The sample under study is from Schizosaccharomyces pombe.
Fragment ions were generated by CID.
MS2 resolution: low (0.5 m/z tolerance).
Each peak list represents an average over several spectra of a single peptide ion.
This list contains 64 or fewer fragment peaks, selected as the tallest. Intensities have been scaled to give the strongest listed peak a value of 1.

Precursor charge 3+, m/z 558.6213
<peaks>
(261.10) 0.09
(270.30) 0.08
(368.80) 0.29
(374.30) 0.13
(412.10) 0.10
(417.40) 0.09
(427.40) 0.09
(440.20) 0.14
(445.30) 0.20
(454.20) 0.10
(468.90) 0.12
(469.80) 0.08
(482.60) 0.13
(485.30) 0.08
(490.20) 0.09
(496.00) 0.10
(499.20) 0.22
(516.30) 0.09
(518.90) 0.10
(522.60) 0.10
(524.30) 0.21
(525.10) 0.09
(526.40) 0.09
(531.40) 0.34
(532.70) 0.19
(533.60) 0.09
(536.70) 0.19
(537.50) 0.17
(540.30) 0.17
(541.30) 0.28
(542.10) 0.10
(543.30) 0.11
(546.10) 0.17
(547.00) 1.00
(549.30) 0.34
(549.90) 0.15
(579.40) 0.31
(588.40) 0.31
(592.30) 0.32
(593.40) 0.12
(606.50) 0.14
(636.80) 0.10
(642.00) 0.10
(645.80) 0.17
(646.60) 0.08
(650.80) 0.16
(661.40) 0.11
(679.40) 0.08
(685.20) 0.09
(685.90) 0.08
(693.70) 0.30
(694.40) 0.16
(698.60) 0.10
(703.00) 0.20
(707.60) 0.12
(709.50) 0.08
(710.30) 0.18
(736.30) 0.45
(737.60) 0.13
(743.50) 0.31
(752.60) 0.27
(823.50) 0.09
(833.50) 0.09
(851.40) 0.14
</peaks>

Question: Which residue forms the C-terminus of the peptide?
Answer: K, lysine.

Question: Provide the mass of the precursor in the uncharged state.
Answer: By the relation M = (m/z − 1.00728) × 3, M is 1672.842 Da.

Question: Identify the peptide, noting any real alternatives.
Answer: GLVNDPNLDGSFAINK
Estimated confidence: 0.99

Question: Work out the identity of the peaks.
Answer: 261.10: y2 | 374.30: y3 | 445.30: y4 | 499.20: b5 | 588.40: y11++ | 592.30: y5 | 593.40: y5 13C | 645.80: y12++ | 650.80: b13++ | 679.40: y6 | 703.00: y13++ | 707.60: b14++ | 710.30: b7 | 736.30: y7 | 743.50: y14-H2O++ | 752.60: y14++ | 851.40: y8

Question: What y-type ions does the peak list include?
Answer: y2, y3, y4, y5, y6, y7, y8, y11, y12, y13 and y14.

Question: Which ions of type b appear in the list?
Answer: b5, b7, b13 and b14.